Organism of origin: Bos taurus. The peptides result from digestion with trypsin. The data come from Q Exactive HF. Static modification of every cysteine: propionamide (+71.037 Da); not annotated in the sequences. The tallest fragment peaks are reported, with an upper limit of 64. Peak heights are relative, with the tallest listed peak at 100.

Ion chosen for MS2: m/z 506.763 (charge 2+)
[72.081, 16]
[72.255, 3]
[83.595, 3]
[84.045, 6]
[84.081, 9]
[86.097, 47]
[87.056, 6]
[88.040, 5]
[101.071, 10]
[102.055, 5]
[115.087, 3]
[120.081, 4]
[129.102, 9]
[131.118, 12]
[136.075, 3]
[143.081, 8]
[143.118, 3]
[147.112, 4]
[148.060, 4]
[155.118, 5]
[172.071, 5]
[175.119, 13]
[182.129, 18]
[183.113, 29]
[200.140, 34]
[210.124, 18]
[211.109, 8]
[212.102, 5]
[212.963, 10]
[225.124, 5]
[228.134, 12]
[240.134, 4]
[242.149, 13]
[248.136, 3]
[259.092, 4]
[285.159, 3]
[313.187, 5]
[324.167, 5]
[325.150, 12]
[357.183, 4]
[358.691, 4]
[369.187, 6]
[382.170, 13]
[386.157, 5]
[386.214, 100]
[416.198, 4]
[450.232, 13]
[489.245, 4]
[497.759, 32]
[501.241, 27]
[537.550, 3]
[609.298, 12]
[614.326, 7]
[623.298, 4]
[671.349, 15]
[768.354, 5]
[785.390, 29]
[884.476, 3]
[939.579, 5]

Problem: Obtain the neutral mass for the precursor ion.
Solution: 1011.511 Da, i.e. (m/z − 1.00728) × 2.

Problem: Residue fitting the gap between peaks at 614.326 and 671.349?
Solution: Subtraction gives 57.023, which matches the residue mass of glycine (G) (57.021).

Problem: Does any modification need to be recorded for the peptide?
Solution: No, none to report.

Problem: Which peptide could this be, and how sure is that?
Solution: QVNGIDPNR [99%]

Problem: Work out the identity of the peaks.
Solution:
175.119 y1
386.214 y3
501.241 y4
614.326 y5
671.349 y6
785.390 y7
228.134 b2
369.187 y3-NH3
210.124 b2-H2O
211.109 b2-NH3
324.167 b3-H2O
325.150 b3-NH3
382.170 b4-NH3
609.298 b6-H2O
101.071 a1
200.140 a2
497.759 prec-H2O^2
172.071 internal-NG
212.102 internal-PN
72.081 imm(V)
84.045 imm(Q-NH3)
86.097 imm(L/I)
87.056 imm(N)
88.040 imm(D)

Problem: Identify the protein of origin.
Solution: Syntaxin binding protein 6 (STXBP6, A0AAA9RXS5), residues 175 to 183.